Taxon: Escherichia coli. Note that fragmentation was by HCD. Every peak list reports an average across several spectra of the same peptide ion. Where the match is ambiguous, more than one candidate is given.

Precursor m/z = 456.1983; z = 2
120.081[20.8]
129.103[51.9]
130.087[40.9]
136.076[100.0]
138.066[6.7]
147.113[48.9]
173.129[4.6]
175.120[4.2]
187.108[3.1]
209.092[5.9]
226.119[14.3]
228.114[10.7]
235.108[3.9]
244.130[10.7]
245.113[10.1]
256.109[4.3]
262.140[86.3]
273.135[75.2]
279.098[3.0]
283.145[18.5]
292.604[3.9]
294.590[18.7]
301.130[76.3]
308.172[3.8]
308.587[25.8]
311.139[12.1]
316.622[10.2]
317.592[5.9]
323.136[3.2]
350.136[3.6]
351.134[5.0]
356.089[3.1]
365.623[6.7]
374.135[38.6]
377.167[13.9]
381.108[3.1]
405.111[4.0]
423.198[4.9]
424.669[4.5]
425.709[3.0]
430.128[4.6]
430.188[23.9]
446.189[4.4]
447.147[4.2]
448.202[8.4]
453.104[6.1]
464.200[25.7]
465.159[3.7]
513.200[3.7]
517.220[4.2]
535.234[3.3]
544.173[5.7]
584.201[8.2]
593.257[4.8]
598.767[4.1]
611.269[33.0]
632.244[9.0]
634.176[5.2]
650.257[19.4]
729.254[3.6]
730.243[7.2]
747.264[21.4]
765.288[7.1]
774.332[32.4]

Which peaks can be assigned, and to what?
120.081 immonium F
129.103 y(1)-H2O
130.087 y(1)-NH3
136.076 immonium Y
147.113 y(1)
235.108 internal-FS
244.130 y(2)-H2O
245.113 y(2)-NH3
262.140 y(2)
273.135 a(2)
283.145 internal-YF-CO
301.130 b(2)
311.139 internal-YF
350.136 internal-FSD
377.167 y(3)
430.188 b(3)-H2O
446.189 y(4)-H2O
448.202 b(3)
464.200 y(4)
465.159 internal-FSDD
513.200 internal-YFSD
517.220 b(4)-H2O
535.234 b(4)
593.257 y(5)-H2O
611.269 y(5)
632.244 b(5)-H2O
650.257 b(5)
765.288 b(6)
774.332 y(6)

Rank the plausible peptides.
HYFSDDK - 0.99

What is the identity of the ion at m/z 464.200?
That's y(4) at m/z 464.200, in other words the last 4 residues (SDDK), charge 1+.

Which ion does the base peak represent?
The peak at m/z 136.076 comes from immonium Y, that is, the immonium ion of tyrosine.

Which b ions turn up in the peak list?
b2, b3, b4, b5 and b6.